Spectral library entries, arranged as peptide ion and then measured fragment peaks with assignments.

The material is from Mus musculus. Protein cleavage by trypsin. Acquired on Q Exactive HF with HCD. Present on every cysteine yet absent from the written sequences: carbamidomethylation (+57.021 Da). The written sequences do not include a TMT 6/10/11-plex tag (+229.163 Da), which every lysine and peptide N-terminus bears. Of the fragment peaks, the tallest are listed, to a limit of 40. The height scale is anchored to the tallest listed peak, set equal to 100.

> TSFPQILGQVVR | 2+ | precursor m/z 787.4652
BEGIN PEAKS
230.170: 100 (cleaved tag)
226.119: 59 (PQ internal)
1009.615: 55 (y9)
175.119: 54 (y1)
565.318: 51 (b3)
418.249: 49 (b2)
790.430: 46 (b5)
537.323: 36 (a3)
339.202: 35 (PQI internal)
331.217: 35 (b1)
1416.800: 32
1419.808: 26
248.181: 25
303.223: 22 (a1)
903.513: 19 (b6)
1243.716: 19 (y11)
1415.799: 18
390.254: 17 (a2)
400.239: 15 (b2-H2O)
376.275: 14
257.161: 13 (y2-NH3)
188.160: 13
301.428: 12
558.336: 12 (y5)
186.153: 12
176.160: 11
452.286: 11 (PQIL internal)
671.420: 11 (y6)
158.092: 11 (y1-NH3)
120.081: 11 (immonium F)
173.150: 11
1156.682: 11 (y10)
186.087: 11 (GQ internal)
393.233: 10
285.156: 10 (GQV internal)
299.171: 10 (LGQ internal)
1344.767: 9
287.191: 9
784.504: 9 (y7)
492.302: 8
END PEAKS
How sure: 99%

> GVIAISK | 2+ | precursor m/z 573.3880
BEGIN PEAKS
230.170: 100 (cleaved tag)
570.381: 90 (b4)
386.259: 76 (b2)
358.264: 61 (a2)
499.344: 59 (b3)
463.307: 52 (y2)
287.191: 47 (b1)
647.429: 35 (y4)
576.392: 28 (y3)
683.465: 28 (b5)
376.275: 25 (y1)
760.513: 22 (y5)
988.639: 20
991.647: 20
987.642: 18
471.349: 16 (a3)
230.176: 14
188.160: 13
259.196: 11 (a1)
542.386: 9 (a4)
186.153: 9
770.497: 8 (b6)
916.603: 7
788.508: 6
655.470: 6 (a5)
173.150: 5
859.582: 5 (y6)
176.160: 4
270.181: 4
157.133: 4 (IA-CO internal)
473.328: 3
305.182: 3
341.218: 3
301.421: 3
385.276: 3
185.129: 3 (IA internal)
309.189: 3
248.181: 3
498.360: 3
185.165: 3
END PEAKS
How sure: 99%

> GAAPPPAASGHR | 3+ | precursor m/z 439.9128
BEGIN PEAKS
429.266: 100 (b3)
358.228: 27 (b2)
695.358: 20 (y7)
401.271: 17 (a3)
175.119: 12 (y1)
499.308: 9
330.233: 9 (a2)
598.305: 7 (y6)
527.268: 5 (y5)
792.411: 5 (y8)
287.191: 4 (b1)
158.092: 3 (y1-NH3)
379.883: 3
456.231: 3 (y4)
252.145: 3
195.088: 3 (GH internal)
295.151: 3 (y2-NH3)
396.199: 3
678.330: 3 (y7-NH3)
230.170: 3 (cleaved tag)
301.207: 3
235.119: 3
521.246: 2 (PAASGH internal)
493.252: 2
317.864: 2
428.262: 2
481.297: 2
352.172: 2 (y3-NH3)
282.119: 2 (SGH internal)
635.326: 2
263.663: 2
455.281: 2
538.273: 2
169.097: 2 (AP internal)
369.199: 2 (y3)
526.319: 2 (b4)
471.312: 2
677.347: 1 (y7-H2O)
141.102: 1 (AP-CO internal)
248.940: 1
END PEAKS
How sure: 99%

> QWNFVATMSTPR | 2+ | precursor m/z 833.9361
BEGIN PEAKS
230.170: 100 (cleaved tag)
358.228: 58 (b1)
255.145: 47 (y2-NH3)
330.233: 44 (a1)
805.419: 38 (b4)
658.352: 34 (b3)
301.428: 32
1509.735: 26
272.172: 24 (y2)
248.181: 23
175.119: 23 (y1)
247.196: 19
1508.735: 19
120.081: 19 (immonium F)
1512.738: 18
904.487: 16 (b5)
975.524: 15 (b6)
448.197: 15 (WNF internal)
777.425: 14 (a4)
1309.630: 14 (y11)
544.308: 13 (b2)
1511.735: 13
140.082: 12
516.313: 12 (a2)
724.897: 11
1123.555: 11 (y10)
188.159: 11
212.139: 10
176.160: 10
763.375: 10 (y7)
158.092: 10 (y1-NH3)
301.129: 9 (WN internal)
230.176: 8
361.187: 6 (NFV internal)
173.150: 6
159.092: 5 (immonium W)
273.212: 4
171.076: 4
547.267: 4 (WNFV internal)
373.153: 4
END PEAKS
How sure: 99%

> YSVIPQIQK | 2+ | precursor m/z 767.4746
BEGIN PEAKS
230.170: 100 (cleaved tag)
842.530: 47 (y5)
480.265: 47 (b2)
579.334: 44 (b3)
692.418: 27 (b4)
376.275: 25 (y1)
551.339: 22 (a3)
226.118: 21 (PQ internal)
393.233: 20 (b1)
248.181: 20
301.430: 19
504.335: 14 (y2)
617.418: 11 (y3)
452.271: 10 (a2)
339.202: 10 (IPQ internal)
561.325: 9 (b3-H2O)
230.176: 8
365.238: 5 (a1)
301.420: 5
188.160: 5
175.119: 5
176.160: 5
487.308: 4 (y2-NH3)
430.815: 4
323.909: 4
575.614: 4
725.299: 3
955.611: 3 (y6)
462.253: 3 (b2-H2O)
586.618: 3
938.760: 3
1516.251: 3
393.353: 3
593.742: 3
133.043: 3
853.005: 3
725.334: 3
121.084: 3
240.951: 3
822.618: 3
END PEAKS
How sure: 99%

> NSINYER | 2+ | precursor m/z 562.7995
BEGIN PEAKS
175.119: 100 (y1)
136.076: 75 (immonium Y)
658.373: 59 (b4)
230.170: 55 (cleaved tag)
431.245: 50 (b2)
158.092: 28 (y1-NH3)
544.329: 27 (b3)
248.181: 27
250.119: 26 (NY-CO internal)
213.905: 22
967.464: 22
966.464: 19
344.213: 19 (b1)
969.472: 16
403.250: 12 (a2)
316.218: 11 (a1)
516.335: 11 (a3)
278.113: 10 (NY internal)
376.276: 10
301.427: 10
793.440: 9 (a5)
450.198: 9 (y3-NH3)
821.436: 8 (b5)
269.124: 8
261.087: 8
630.377: 7 (a4)
188.160: 7
287.135: 7 (y2-NH3)
176.160: 7
504.335: 7
293.113: 6 (YE internal)
213.899: 6
233.092: 6
878.400: 6
157.109: 6 (y1-H2O)
781.383: 6 (y6)
315.166: 6 (SIN internal)
581.268: 5 (y4)
265.118: 5 (YE-CO internal)
247.197: 5
END PEAKS
How sure: 99%